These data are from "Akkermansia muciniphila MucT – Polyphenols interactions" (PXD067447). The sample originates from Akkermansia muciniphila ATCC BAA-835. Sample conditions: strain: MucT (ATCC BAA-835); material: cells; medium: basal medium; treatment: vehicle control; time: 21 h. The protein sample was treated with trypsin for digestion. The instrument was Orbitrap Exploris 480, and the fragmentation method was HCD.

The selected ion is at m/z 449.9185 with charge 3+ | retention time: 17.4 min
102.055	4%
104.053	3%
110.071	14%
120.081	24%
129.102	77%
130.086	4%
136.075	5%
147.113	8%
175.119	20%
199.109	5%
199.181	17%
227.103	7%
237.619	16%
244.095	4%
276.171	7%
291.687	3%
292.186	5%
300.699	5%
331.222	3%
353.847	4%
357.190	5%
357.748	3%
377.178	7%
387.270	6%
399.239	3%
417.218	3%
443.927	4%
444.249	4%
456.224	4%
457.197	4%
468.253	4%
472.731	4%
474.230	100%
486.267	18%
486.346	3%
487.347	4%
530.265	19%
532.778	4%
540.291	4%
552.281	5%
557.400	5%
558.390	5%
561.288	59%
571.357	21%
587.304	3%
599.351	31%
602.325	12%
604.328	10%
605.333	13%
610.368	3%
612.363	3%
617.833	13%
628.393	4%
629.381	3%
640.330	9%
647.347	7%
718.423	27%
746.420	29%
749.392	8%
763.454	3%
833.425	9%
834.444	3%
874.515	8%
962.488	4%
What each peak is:
y1 +R	175.12
y3 +SD	377.18
y4 +P	474.23
y4^2	237.62
y5 +K	602.33
y6 +F	749.39
b3 +REI	399.24
b4 +S	486.27
b5 +I	599.35
b6 +F	746.42
b7 +K	874.52
y4-18	456.22
b4-18	468.25
a5	571.36
a6	718.42
imm. E	102.06
imm. F	120.08
Putative peptide: REISIFKPSDR (99%)
Mods: none | Formula: C59H98N18O18 | Calculated mass: 1346.7306 Da | Error: +2.2 ppm | Intensity explained: 45% | Bonds covered: 7 of 10 | Protein match: Succinate CoA transferase (Amuc_0206, B2UMA1) | Order taken from the database: R1-I3, S9-D10